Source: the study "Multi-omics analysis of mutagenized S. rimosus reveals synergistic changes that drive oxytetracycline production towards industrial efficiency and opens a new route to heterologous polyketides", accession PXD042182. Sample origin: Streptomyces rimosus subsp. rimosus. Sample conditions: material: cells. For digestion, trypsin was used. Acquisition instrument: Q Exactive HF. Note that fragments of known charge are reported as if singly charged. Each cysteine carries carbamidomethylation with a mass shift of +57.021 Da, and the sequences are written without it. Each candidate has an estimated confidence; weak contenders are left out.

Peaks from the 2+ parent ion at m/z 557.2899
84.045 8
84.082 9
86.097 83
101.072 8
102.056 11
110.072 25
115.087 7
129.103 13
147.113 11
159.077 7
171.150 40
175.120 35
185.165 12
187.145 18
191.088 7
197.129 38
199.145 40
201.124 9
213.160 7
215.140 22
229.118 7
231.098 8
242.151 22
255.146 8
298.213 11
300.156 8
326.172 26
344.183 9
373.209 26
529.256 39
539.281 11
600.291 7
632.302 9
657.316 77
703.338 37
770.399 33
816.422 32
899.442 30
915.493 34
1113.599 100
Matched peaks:
84.05  imm E-H2O
86.10  imm L/I
102.06  imm E
175.12  y1
187.15  a2
197.13  b2-H2O
215.14  b2
231.10  TE internal
242.15  IGA internal
255.15  y2-NH3
300.16  EIG internal
326.17  b3-H2O
344.18  b3
529.26  y4
600.29  y5
657.32  y6
770.40  y7
899.44  y8
Peptide: LTEIGAPCPR (99%)
Molecular formula: C47H80N14O15S | Theoretical neutral mass: 1112.5648 Da | Error: +0.4 ppm | Intensity explained: 51% | Backbone bonds with an ion: 6 of 9 | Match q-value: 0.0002 | Protein match: N5-carboxyaminoimidazole ribonucleotide synthase (purK, A0ABY3Z505) | Position in protein: 110-119 | Taxon: Streptomyces rimosus | Neutral mass: 1112.565 Da | Order not fixed by the main ion series: L1-T2, P7-P9